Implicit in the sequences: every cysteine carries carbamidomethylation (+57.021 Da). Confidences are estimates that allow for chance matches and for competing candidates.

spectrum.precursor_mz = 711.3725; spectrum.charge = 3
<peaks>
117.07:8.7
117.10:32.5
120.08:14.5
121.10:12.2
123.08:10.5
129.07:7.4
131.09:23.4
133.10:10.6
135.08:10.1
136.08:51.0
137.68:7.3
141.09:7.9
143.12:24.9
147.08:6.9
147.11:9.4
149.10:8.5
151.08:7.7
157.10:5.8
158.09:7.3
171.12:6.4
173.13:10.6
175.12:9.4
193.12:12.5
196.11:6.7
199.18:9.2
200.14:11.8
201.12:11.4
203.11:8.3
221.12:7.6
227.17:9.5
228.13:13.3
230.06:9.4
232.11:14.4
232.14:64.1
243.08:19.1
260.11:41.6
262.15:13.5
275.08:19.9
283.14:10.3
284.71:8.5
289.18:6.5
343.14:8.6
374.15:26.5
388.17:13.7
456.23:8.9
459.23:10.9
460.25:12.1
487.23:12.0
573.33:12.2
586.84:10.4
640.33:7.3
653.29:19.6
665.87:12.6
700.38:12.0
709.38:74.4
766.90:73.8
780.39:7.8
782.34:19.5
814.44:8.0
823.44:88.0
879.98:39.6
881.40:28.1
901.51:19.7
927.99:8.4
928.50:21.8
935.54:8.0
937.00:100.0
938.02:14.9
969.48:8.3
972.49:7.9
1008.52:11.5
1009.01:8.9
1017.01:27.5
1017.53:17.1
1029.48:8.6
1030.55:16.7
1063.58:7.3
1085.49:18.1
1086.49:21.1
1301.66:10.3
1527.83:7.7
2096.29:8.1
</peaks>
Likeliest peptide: VCNLIDSGTK(me)EGASILLDGR
Conf.: high
Matched intensity: 56%
Cleavages seen: 14 of 19
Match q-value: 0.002
Protein: Methylmalonate-semialdehyde/malonate-semialdehyde dehydrogenase [acylating], mitochondrial (ALDH6A1, Q02252)
Residues: 367-386
Neutral mass: 2131.096 Da
Fragment assignments:
y18^2+ 937.00
y16^2+ 823.44
y14^2+ 709.38
y15^2+ 766.90
y2 232.14
b2 260.11
y17^2+ 879.98
y19^2+ 1017.01
b3 374.15
y18-NH3^2+ 928.50
int(CN) 275.08
y9 901.51
y10 1030.55
a2 232.11
int(CNL) 388.17
int(NL) 228.13
y13^2+ 665.87
y5 573.33
y4 460.25
b4 487.23
y14-H2O^2+ 700.38
int(NL-CO) 200.14
int(SI) 201.12
y11^2+ 586.84
int(LI) 227.17
y1 175.12
int(LI-CO) 199.18
y18-H2O^2+ 927.99
y16-H2O^2+ 814.44
b15^2+ 780.39
y1-NH3 158.09

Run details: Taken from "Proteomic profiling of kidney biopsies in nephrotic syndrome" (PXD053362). The sample under study is from Homo sapiens. Sample details: material: laser-microdissected kidney biopsy tissue (FFPE); clinical group: idiopathic nephrotic syndrome. Peptides were produced with trypsin as the protease. Measured on Orbitrap Exploris 480 (HCD).